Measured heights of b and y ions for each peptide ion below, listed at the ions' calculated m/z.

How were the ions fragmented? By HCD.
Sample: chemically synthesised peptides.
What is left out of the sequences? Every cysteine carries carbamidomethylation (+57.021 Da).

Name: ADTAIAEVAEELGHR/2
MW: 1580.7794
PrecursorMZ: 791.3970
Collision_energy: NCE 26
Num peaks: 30
175.119 110 y1
187.071 20 b2
288.119 180 b3
312.178 100 y2
359.156 619 b4
369.199 240 y3
472.240 380 b5
482.283 140 y4
520.262 30 y9++
543.277 200 b6
555.781 140 y10++
611.326 150 y5
612.323 210 y11++
647.841 130 y12++
672.320 220 b7
698.365 260 y13++
740.369 300 y6
755.878 30 y14++
771.388 200 b8
811.406 759 y7
842.425 80 b9
910.474 420 y8
971.468 30 b10
1039.517 470 y9
1100.511 40 b11
1110.554 999 y10
1213.595 20 b12
1223.638 210 y11
1294.675 30 y12
1407.675 30 b14

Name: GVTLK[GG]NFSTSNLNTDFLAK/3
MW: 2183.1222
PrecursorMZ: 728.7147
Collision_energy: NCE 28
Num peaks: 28
147.113 140 y1
157.097 250 b2
218.150 190 y2
258.145 330 b3
331.234 100 y3
371.229 40 b4
461.256 20 y8++
478.302 190 y4
593.329 170 y5
613.367 120 b5
688.862 50 b12++
694.377 330 y6
727.410 70 b6
808.420 999 y7
874.478 100 b7
907.458 270 y15++
921.504 450 y8
961.510 90 b8
964.000 110 y16++
1014.523 170 y17++
1019.516 50 b18++
1035.547 360 y9
1122.579 240 y10
1223.627 150 y11
1263.633 60 b11
1310.659 160 y12
1457.727 60 y13
1571.770 60 y14

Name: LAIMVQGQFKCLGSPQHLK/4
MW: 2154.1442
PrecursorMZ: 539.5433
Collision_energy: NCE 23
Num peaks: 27
147.113 30 y1
185.128 480 b2
260.197 20 y2
298.213 130 b3
311.687 90 y5++
383.714 20 y7++
429.253 40 b4
500.598 30 y13+++
520.271 20 y9++
528.321 20 b5
543.284 110 y14+++
576.307 390 y15+++
584.319 20 y10++
619.987 649 y16+++
622.367 170 y5
638.831 20 b11++
657.682 999 y17+++
681.361 290 y18+++
721.882 20 y12++
750.393 260 y13++
766.421 130 y7
814.422 260 y14++
815.926 20 b15++
863.956 350 y15++
879.505 10 y8
929.477 170 y16++
1039.535 10 y9

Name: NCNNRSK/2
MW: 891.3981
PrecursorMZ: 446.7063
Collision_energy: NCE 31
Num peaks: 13
147.113 100 y1
234.145 80 y2
275.081 250 b2
309.670 120 y5++
330.138 20 b5++
389.124 20 b3
389.685 879 y6++
390.246 80 y3
504.289 250 y4
618.332 999 y5
659.268 60 b5
746.300 40 b6
778.362 350 y6

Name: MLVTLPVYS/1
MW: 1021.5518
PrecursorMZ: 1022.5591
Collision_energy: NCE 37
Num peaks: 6
245.132 999 b2
269.113 320 y2
344.200 170 b3
368.182 20 y3
445.248 110 b4
465.234 140 y4